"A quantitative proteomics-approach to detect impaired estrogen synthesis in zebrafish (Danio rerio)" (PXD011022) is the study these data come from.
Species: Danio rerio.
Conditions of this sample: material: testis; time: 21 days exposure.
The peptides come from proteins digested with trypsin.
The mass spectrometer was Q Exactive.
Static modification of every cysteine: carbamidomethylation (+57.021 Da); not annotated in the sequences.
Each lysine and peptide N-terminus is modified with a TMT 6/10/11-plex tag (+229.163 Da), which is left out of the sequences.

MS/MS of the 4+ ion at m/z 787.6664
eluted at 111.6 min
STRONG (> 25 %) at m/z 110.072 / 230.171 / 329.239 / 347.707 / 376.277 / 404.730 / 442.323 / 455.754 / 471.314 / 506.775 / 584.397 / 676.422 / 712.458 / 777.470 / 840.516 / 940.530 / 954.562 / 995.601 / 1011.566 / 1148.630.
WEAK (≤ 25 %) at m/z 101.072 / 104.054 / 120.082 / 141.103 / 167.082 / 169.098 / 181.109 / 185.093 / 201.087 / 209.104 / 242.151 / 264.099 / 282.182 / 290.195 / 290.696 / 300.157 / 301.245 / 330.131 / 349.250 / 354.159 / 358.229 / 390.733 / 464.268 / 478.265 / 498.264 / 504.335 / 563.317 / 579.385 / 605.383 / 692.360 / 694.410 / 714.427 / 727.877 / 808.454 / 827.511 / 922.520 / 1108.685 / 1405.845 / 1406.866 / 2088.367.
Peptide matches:
  VIHDNFGIEEALMTTVHAYTATQK (confidence 99%)
Mods: only the fixed ones
Formula: C135[13C]8H225N33[15N]2O42S
Monoisotopic mass: 3146.6476 Da
Error: -3.5 ppm
Bond coverage: 18 of 23
Protein match: Glyceraldehyde-3-phosphate dehydrogenase 2 (gapdh-2, Q5MJ86)
Location: 163-186
Organism: Danio rerio
Precursor neutral mass: 3146.636 Da
Stretches of unproven order: L12-V16
Fragment ions:
mz,ion
101.072,imm(Q)
104.054,imm(M)
110.072,imm(H)
120.082,imm(F)
181.109,internal HA-CO
201.087,internal EA
209.104,internal HA
230.171,tag ion
290.195,b3^2+
300.157,internal GIE
301.245,a1
329.239,b1
330.131,internal EEA
347.707,b4^2+
376.277,y1
404.730,b5^2+
442.323,b2
478.265,b6^2+
498.264,b7-NH3^2+
504.335,y2
506.775,b7^2+
563.317,b8^2+
579.385,b3
605.383,y3
676.422,y4
692.360,b10^2+
694.410,b4
727.877,b11^2+
777.470,y5
808.454,b5
922.520,y6-H2O
940.530,y6
1011.566,y7
1148.630,y8